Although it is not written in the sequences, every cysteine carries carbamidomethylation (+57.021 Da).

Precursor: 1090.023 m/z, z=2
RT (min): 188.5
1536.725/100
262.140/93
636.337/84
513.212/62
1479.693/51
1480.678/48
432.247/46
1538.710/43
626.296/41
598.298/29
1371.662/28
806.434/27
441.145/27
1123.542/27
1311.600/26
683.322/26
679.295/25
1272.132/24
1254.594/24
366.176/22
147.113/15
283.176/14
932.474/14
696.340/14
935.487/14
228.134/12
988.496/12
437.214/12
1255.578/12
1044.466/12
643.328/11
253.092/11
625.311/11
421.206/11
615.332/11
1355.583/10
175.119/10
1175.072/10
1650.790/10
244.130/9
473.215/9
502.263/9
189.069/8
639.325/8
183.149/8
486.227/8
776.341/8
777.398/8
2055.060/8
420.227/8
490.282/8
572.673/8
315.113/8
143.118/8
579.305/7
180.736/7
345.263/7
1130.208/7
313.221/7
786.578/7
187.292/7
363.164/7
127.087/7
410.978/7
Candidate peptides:
1. GIGMGNIGPAGMGMEGIGFGIN(+0.98)K	99%
Monoisotopic mass: 2178.0272 Da
Intensity explained: 57%
From protein: Heterogeneous nuclear ribonucleoprotein M (HNRNPM, P52272)
Protein positions: 323-345
Observed mass: 2178.031 Da
Peak labels:
1536.725,y16
262.140,y2
636.337,y6
513.212,b6-NH3
1479.693,y15
432.247,y4
626.296,b7-NH3
806.434,y8
1123.542,y11
1311.600,y13
683.322,b8-NH3
1254.594,y12
147.113,y1
935.487,y9
228.134,b3
643.328,b7
625.311,b7-H2O
615.332,a7
1355.583,b15-H2O
244.130,y2-H2O
189.069,int(GM)
143.118,a2
579.305,y5

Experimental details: Species of origin: Homo sapiens. Experimental condition: material: cell line. Digestion of the proteins employed trypsin. Note that fragmentation was by HCD.